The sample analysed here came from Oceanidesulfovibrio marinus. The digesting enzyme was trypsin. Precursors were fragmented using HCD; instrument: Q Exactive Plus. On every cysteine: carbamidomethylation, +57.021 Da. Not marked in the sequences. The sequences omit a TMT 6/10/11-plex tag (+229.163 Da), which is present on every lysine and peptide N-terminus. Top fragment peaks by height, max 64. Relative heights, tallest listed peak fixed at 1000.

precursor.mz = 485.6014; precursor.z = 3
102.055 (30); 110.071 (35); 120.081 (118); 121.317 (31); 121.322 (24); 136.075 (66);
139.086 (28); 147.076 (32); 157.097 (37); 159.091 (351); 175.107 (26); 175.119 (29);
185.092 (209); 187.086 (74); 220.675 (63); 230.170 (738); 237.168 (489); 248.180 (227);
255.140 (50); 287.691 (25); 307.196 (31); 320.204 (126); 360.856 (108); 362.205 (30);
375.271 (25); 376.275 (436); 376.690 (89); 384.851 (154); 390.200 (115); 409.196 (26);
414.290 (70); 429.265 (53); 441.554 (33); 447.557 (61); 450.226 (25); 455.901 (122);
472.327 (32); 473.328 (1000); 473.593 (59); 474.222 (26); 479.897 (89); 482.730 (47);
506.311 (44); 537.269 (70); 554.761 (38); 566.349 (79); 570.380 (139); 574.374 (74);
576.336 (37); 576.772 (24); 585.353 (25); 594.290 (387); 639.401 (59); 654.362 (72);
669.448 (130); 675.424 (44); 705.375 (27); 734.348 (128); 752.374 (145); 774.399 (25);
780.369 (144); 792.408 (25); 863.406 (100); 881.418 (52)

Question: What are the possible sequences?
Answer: CFGWTTPK [99%]

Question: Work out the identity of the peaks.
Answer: immonium F (120.081), immonium W (159.091), tag ion (230.170), y2++ (237.168), y3++ (287.691), a1+ (362.205), y1+ (376.275), b1+ (390.200), y2+ (473.328), b2+ (537.269), y3+ (574.374), b3+ (594.290), y4+ (675.424), a4+ (752.374), b4+ (780.369), b5-H2O+ (863.406), b5+ (881.418)

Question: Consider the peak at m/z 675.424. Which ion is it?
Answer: m/z 675.424 is labelled y4+, which refers to the last 4 residues (TTPK), charge 1+.

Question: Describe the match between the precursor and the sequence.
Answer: Taking 485.6004 as the calculated m/z, the error equals +2.1 ppm.